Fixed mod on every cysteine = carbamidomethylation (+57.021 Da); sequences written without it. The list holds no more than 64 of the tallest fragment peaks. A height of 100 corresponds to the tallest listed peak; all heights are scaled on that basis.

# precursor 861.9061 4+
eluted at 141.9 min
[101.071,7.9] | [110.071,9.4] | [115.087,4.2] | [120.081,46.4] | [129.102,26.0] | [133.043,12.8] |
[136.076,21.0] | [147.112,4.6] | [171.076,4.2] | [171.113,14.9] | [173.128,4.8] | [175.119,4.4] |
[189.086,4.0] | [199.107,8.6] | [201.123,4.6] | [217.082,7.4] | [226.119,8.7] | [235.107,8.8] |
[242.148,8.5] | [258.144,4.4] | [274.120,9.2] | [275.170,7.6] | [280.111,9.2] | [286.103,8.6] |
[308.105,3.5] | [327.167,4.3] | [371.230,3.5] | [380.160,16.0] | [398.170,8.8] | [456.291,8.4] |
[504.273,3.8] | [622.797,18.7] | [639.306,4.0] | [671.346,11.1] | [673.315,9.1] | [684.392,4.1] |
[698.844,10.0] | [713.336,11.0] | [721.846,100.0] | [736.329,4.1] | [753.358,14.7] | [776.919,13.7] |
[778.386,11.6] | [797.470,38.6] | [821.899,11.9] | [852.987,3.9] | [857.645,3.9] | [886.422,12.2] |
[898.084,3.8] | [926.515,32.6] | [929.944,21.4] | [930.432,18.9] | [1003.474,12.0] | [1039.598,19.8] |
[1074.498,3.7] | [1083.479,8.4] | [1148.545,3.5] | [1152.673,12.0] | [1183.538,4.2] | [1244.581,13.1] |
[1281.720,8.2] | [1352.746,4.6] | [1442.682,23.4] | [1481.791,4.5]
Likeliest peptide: YSFLQNPQTSLCFSESIPTPS[+27.9949]NREETQQK [75%]; alternatively YSFLQNPQTSLCFSESIPTPSNREET[+27.9949]QQK [5%]
Peak assignments for the first candidate:
* 721.846 = y12++
* 120.081 = imm. F
* 129.102 = y1-H2O
* 1442.682 = y12
* 929.944 = y16++
* 136.076 = imm. Y
* 622.797 = y10++
* 380.160 = b3-H2O
* 171.113 = internal-PT-CO
* 753.358 = b6
* 1244.581 = y10
* 133.043 = imm. C(cam)
* 886.422 = y15++
* 1003.474 = y17++
* 821.899 = y14++
* 778.386 = y13++
* 713.336 = y12-NH3++
* 274.120 = internal-LC
* 280.111 = internal-CF-CO
* 673.315 = y11++
* 398.170 = b3
* 235.107 = internal-SF
* 226.119 = internal-PQ
* 199.107 = internal-PT
* 242.148 = internal-LQ
* 1083.479 = y18++
* 101.071 = imm. Q
* 275.170 = y2
* 217.082 = internal-SE
* 173.128 = internal-SL-CO
* 201.123 = internal-SL
* 147.112 = y1
* 258.144 = y2-NH3
* 327.167 = internal-PQT
* 171.076 = internal-TS-H2O
* 1183.538 = y20++
* 736.329 = b6-NH3
* 639.306 = b5
* 189.086 = internal-TS
* 857.645 = precursor-NH3++++
* 504.273 = y4
* 898.084 = y23+++
* 1074.498 = y18-H2O++
* 308.105 = internal-CF
* 1148.545 = b10-H2O

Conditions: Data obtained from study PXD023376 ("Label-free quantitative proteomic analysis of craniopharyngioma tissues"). The specimen is from Homo sapiens. The sample: material: tumor tissue; clinical group: adamantinomatous craniopharyngioma. enzyme=trypsin. The instrument in this experiment was Q Exactive Plus; ions were fragmented by HCD.